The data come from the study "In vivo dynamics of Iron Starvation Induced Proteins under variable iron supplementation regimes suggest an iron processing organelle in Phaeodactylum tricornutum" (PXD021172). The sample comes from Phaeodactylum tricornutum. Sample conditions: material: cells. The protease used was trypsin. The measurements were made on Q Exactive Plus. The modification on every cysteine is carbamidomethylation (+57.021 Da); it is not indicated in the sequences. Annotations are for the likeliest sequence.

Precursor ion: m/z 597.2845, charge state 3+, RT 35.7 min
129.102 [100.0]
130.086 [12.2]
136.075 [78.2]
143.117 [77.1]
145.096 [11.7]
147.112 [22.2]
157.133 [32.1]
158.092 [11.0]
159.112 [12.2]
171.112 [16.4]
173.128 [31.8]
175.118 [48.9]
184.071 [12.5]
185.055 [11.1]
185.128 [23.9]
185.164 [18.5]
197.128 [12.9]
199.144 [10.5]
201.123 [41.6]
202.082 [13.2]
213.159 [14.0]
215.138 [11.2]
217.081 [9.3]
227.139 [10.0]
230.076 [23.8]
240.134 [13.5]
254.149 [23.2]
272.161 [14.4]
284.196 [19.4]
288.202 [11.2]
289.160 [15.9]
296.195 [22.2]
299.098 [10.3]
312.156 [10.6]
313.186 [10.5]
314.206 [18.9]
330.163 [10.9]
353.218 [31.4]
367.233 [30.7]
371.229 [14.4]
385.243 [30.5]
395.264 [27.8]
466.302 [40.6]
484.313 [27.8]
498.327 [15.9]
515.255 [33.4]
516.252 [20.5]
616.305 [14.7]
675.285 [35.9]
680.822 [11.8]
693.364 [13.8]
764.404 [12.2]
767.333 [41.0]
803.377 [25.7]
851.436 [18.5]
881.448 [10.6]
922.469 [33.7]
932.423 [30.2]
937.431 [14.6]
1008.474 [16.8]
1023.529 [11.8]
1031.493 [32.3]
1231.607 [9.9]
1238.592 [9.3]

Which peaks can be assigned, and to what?
175.118: y(1)+ +R, 289.160: y(2)+ +N, 515.255: y(4)+ +PE, 675.285: y(5)+ +C, 803.377: y(6)+ +K, 932.423: y(7)+ +E, 1031.493: y(8)+ +V, 516.252: y(8)++, 1231.607: y(10)+ +SI, 616.305: y(10)++, 680.822: y(11)++ +E, 230.076: b(2)+ +ND, 158.092: y(1)-NH3+, 299.098: b(3)-H2O+, 202.082: a(2)+, 312.156: internal SLE-H2O, 330.163: internal SLE

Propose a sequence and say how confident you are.
NDSLESIVEKCPENR
Assignment confidence: 99%

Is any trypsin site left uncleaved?
The peptide has 1, after K10.

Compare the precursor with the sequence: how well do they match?
Calculated m/z 597.2844 implies an error of +0.2 ppm.

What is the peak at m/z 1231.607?
The peak at m/z 1231.607 comes from y(10)+, that is, the last 10 residues (SIVEKCPENR), charge 1+.